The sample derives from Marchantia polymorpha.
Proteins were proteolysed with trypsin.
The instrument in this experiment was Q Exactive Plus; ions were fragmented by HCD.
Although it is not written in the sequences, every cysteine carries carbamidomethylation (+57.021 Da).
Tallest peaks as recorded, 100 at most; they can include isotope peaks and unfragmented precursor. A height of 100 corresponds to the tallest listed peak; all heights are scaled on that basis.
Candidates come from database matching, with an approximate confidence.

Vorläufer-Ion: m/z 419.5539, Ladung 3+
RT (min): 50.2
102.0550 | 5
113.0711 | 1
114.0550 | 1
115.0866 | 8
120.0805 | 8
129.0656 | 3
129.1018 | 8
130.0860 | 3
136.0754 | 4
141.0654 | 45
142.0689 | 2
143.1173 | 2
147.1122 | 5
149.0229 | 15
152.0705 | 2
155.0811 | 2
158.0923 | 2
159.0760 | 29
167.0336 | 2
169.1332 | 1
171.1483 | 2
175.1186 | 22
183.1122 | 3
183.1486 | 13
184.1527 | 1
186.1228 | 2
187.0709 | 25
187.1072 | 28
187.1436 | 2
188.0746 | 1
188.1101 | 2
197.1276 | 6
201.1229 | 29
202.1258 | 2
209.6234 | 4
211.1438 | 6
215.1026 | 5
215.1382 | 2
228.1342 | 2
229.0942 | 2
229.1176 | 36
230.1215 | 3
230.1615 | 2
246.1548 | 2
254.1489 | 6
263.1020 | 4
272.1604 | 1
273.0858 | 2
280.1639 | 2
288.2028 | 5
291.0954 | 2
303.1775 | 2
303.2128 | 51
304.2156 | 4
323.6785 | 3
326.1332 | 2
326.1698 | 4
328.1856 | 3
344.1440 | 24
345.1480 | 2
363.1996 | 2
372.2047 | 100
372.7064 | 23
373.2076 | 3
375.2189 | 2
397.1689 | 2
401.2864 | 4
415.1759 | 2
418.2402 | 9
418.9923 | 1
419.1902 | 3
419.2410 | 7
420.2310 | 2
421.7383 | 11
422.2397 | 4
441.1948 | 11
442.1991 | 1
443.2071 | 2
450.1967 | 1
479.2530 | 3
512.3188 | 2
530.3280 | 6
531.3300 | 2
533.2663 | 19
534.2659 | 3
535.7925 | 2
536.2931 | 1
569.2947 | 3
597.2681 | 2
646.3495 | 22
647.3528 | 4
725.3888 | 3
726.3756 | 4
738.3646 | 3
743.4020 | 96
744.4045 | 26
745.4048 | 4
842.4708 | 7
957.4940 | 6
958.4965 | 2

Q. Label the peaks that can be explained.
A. y1 +R = 175.1186 | y2 +K = 303.2128 | y3 2+ +D = 209.6234 | y4 +D = 533.2663 | y5 +L = 646.3495 | y5 2+ = 323.6785 | y6 +P = 743.4020 | y6 2+ = 372.2047 | y7 +V = 842.4708 | y7 2+ = 421.7383 | y8 +N(+0.98) = 957.4940 | y8 2+ = 479.2530 | y9 2+ +L = 535.7925 | b2 +AD = 187.0709 | y1-NH3 = 158.0923 | y6-H2O = 725.3888 | y6-NH3 = 726.3756 | y6-H2O 2+ = 363.1996 | b4-H2O = 397.1689 | a2 = 159.0760 | a3 = 272.1604 | int. VP-CO = 169.1332 | int. PL-CO = 183.1486 | int. N(+0.98)V-CO = 187.1072 | int. VP = 197.1276 | int. DL-CO = 201.1229 | int. PL = 211.1438 | int. N(+0.98)V = 215.1026 | int. DL = 229.1176 | int. PLD = 326.1698 | int. LN(+0.98)V = 328.1856 | int. DLN(+0.98) = 344.1440 | int. PLDD = 441.1948 | int. PLDDK = 569.2947 | int. PL-CO isotope = 184.1527 | b2 isotope = 188.0746 | int. N(+0.98)V-CO isotope = 188.1101 | int. DL-CO isotope = 202.1258 | int. DL isotope = 230.1215 | y2 isotope = 304.2156 | int. DLN(+0.98) isotope = 345.1480 | y6 2+ isotope = 372.7064 | y6 2+ 2nd isotope = 373.2076 | y7 2+ isotope = 422.2397 | int. PLDD isotope = 442.1991 | y4 isotope = 534.2659 | y9 2+ isotope = 536.2931 | y5 isotope = 647.3528 | y6 isotope = 744.4045 | y6 2nd isotope = 745.4048 | y8 isotope = 958.4965

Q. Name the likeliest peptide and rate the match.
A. ADLN(+0.98)VPLDDKR
Match confidence: confident, 99%

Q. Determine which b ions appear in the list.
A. b2.

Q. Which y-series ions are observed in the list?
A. y1, y2, y3, y4, y5, y6, y7, y8 and y9.

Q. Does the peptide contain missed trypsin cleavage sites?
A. Number missed: 1, directly after K10.